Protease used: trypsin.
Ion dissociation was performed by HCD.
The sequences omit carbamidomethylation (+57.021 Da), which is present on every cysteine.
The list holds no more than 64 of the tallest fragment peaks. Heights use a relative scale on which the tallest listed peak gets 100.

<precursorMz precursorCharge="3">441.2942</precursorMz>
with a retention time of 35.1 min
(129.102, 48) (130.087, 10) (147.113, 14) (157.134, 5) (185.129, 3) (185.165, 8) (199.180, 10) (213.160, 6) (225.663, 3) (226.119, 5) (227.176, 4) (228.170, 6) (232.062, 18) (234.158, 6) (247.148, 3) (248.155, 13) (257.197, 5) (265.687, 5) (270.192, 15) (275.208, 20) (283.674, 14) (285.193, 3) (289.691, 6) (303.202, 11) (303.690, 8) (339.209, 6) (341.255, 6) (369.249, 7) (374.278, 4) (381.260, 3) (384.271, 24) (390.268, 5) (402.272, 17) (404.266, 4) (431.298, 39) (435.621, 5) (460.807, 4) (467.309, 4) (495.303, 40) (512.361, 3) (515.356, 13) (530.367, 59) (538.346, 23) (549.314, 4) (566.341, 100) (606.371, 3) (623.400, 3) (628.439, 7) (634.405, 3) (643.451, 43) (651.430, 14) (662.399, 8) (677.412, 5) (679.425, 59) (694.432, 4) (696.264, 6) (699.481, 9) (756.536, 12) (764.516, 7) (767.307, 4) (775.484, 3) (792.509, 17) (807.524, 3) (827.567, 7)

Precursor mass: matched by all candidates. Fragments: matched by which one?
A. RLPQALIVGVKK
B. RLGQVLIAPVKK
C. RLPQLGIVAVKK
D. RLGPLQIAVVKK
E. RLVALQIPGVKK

Candidate A: RLPQALIVGVKK. Matched b and y ions: 16 for A, 4 for B, 7 for C, 4 for D and 5 for E.

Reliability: firm, 99%
Ions assigned:
566.34: b5
679.43: b6
530.37: y5
129.10: y1-H2O
643.45: y6
495.30: b4
431.30: y4
538.35: a5
275.21: y2
792.51: b7
270.19: b2
147.11: y1
283.67: b5^2
651.43: a6
248.16: b4^2
756.54: y7
130.09: y1-NH3
199.18: internal LI-CO
662.40: b6-NH3
185.17: internal IV-CO
827.57: y8
764.52: a7
369.25: internal IVGV
228.17: internal VK
213.16: internal IV
226.12: internal PQ
435.62: precursor-NH3^3
265.69: y5^2
257.20: y2-H2O
157.13: internal AL-CO
374.28: y3
467.31: a4
549.31: b5-NH3
227.18: internal LI
285.19: internal GVK
185.13: internal AL
775.48: b7-NH3